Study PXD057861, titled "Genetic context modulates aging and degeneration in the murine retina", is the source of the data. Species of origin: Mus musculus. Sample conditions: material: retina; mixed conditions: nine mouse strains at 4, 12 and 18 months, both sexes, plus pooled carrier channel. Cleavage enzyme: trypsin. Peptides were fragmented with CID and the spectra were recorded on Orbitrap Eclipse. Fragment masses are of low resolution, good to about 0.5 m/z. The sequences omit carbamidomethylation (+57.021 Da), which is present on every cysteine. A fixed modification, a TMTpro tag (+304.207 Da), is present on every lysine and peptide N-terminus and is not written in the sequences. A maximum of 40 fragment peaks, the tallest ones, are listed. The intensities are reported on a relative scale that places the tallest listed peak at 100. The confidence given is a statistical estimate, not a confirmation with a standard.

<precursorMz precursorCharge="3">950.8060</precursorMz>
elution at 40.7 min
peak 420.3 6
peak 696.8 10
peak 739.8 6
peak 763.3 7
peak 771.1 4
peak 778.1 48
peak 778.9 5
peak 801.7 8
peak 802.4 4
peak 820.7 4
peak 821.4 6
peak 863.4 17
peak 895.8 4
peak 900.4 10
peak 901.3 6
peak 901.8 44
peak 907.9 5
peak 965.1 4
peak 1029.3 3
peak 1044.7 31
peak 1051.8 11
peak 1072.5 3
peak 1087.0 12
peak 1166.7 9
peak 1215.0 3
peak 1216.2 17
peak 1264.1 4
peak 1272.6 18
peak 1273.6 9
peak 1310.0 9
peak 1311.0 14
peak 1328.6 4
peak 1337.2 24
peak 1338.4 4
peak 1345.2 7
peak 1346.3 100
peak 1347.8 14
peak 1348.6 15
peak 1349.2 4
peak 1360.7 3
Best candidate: DTGENTEGKKDEDAGQDE (90%)
Modified residues: only the fixed ones
Formula: C98[13C]21H191N25[15N]6O48
Theoretical neutral mass: 2849.3984 Da
Precursor mass error: -0.8 ppm
Organism: Mus musculus
Neutral mass: 2849.396 Da
Order taken from the database: T2-E4, G8-K9, K10-D11, E12-D13, A14-D17
Ions assigned:
763.3 y7
900.4 y11^2+
965.1 y12^2+
1072.5 y14^2+
1216.2 y17^2+
420.3 b1
821.4 b5
771.1 b9^2+
1044.7 b11^2+
696.8 b11^3+
1166.7 b13^2+
901.8 b17^3+